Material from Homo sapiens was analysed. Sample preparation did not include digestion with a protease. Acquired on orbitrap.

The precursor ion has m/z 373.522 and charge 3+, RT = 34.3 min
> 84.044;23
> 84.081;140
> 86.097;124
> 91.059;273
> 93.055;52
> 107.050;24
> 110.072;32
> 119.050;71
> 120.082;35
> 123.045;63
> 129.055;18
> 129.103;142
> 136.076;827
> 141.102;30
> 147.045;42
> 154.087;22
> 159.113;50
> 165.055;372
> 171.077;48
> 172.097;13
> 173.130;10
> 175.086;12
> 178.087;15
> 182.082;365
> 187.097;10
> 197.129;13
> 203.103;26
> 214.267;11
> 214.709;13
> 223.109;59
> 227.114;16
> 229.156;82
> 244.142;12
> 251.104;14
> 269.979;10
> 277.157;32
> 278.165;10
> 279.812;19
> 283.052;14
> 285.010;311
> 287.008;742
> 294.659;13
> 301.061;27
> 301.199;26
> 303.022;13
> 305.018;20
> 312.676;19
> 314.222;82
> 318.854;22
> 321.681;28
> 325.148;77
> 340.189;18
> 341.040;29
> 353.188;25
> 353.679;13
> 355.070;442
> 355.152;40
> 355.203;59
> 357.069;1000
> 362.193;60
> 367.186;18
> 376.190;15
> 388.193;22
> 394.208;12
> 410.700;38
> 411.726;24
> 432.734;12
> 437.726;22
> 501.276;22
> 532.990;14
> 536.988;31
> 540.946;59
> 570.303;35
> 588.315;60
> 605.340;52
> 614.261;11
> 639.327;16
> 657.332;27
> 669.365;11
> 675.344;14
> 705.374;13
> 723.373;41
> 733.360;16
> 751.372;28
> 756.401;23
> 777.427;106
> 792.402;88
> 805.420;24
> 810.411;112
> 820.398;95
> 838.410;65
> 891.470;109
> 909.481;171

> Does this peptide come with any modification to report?
No modifications to list.

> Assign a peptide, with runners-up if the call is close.
SRKESYSVY
Est. probability: 0.99
Lower-ranked matches: nothing close

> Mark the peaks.
136.076	immonium Y
182.082	y1
84.081	immonium K-NH3
810.411	a7
820.398	b7-H2O
838.410	b7
588.315	b5
355.203	b3-NH3
410.700	b7-H2O++
570.303	b5-H2O
751.372	b6
84.044	immonium E-H2O
501.276	b4
367.186	b6-H2O++
227.114	b2-NH3
733.360	b6-H2O
376.190	b6++
294.659	b5++
244.142	b2

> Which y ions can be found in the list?
y1.

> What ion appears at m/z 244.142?
The peak at m/z 244.142 comes from b2, that is, the first 2 residues (SR), charge 1+.

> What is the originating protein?
Histone H2B type 1-D (H2BC5, P58876), residues 33 to 41 (other genes whose proteins hold it: 8).